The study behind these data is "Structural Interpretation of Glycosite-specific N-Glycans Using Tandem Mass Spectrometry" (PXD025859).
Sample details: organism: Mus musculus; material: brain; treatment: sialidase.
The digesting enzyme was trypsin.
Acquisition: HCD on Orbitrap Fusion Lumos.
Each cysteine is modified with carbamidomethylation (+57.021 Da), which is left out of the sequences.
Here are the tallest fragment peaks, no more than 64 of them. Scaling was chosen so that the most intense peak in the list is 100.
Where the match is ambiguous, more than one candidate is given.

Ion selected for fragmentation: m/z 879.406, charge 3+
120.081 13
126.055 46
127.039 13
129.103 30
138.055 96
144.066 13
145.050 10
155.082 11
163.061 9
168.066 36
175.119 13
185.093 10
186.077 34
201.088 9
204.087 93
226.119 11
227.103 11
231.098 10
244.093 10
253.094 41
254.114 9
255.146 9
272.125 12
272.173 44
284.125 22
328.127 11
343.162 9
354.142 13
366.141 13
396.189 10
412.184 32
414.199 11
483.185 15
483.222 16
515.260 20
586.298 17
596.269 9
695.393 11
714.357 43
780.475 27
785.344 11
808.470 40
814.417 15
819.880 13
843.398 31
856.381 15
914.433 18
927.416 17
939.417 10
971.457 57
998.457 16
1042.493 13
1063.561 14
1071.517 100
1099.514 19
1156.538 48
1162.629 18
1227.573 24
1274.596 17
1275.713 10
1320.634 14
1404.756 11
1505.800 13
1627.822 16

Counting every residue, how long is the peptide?
It has 32 residues.

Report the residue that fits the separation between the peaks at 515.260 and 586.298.
The spacing comes out at 71.038. That corresponds to alanine (A), residue mass 71.037.

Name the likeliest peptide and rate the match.
EAAAAAGGEGAAAPGEQAGGAGAEGAAGGEPR
How sure: firm
Close rivals: n/a

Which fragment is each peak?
{"y1": 175.12, "b2": 201.09, "int(APG)": 226.12, "int(GGE)": 244.09, "b3-H2O": 254.11, "y2-NH3": 255.15, "b3": 272.13, "y2": 272.17, "int(PGE)": 284.13, "b4": 343.16, "b5-H2O": 396.19, "int(PGEQ)": 412.18, "b5": 414.20, "int(PGEQA)": 483.22, "y5": 515.26, "y6": 586.30, "y8": 714.36, "b10": 785.34, "y19++": 819.88, "y9": 843.40, "b11": 856.38, "y10": 914.43, "b12": 927.42, "y11": 971.46, "b13": 998.46, "y12": 1042.49, "y13": 1099.51, "y14": 1156.54, "y15": 1227.57}

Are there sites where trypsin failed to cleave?
Zero.